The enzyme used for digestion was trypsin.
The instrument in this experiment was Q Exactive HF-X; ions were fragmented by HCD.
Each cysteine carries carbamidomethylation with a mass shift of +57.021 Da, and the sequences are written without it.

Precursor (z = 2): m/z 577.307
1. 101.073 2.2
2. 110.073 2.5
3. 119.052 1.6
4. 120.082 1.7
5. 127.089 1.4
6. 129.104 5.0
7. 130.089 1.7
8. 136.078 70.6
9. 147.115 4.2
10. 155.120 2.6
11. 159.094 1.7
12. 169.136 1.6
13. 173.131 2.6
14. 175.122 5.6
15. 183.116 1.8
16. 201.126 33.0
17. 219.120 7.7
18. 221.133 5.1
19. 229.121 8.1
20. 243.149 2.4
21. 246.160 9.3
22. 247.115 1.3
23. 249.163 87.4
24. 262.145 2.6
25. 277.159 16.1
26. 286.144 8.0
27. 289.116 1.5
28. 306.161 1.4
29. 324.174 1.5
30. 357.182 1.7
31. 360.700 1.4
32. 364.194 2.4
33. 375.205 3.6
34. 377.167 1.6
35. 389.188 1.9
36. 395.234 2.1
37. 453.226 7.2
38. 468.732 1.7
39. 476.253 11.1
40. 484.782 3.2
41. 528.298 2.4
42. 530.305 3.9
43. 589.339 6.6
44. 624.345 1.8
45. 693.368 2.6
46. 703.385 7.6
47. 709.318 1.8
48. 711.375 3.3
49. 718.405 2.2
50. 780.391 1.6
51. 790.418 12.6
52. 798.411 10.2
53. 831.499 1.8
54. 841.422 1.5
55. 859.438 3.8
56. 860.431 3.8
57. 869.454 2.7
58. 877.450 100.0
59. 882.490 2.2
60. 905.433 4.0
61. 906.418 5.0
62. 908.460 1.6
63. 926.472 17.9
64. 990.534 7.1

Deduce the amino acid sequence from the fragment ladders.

In neutral form, the 2+ precursor at m/z 577.307 has a mass of 1152.599 Da.

y series, C-terminal residue first, counted from water plus a proton (19.018):
y1 175.122: +156.104 = R
y2 246.160: +71.038 = A
y3 375.205: +129.045 = E
y4 476.253: +101.048 = T
y5 589.339: +113.086 = L/I
y6 703.385: +114.046 = N
y7 790.418: +87.033 = S
y8 877.450: +87.032 = S
y9 990.534: +113.084 = L/I
Whole peptide (MH+) minus the last y ion: 163.07 = Y

b ions: N-terminus first, starting mass one proton (1.007):
b2 277.159: +276.152 = perhaps L/I + Y (order unknown)
b3 364.194: +87.035 = S

YISSNLTEAR is the matched peptide, and its calculated mass is 1152.578 Da. The ladders do not distinguish L from I.

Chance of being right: 99%
Fragment annotation:
ion	m/z
y1	175.122
y2	246.160
y3	375.205
y4	476.253
y5	589.339
y6	703.385
y7	790.418
y8	877.450
y9	990.534
b2	277.159
b3	364.194
y8-H2O	859.438
y8-NH3	860.431
a2	249.163
int(IS-CO)	173.131
int(IS-H2O)	183.116
int(IS)	201.126
int(SSN)	289.116
Imm-Y	136.078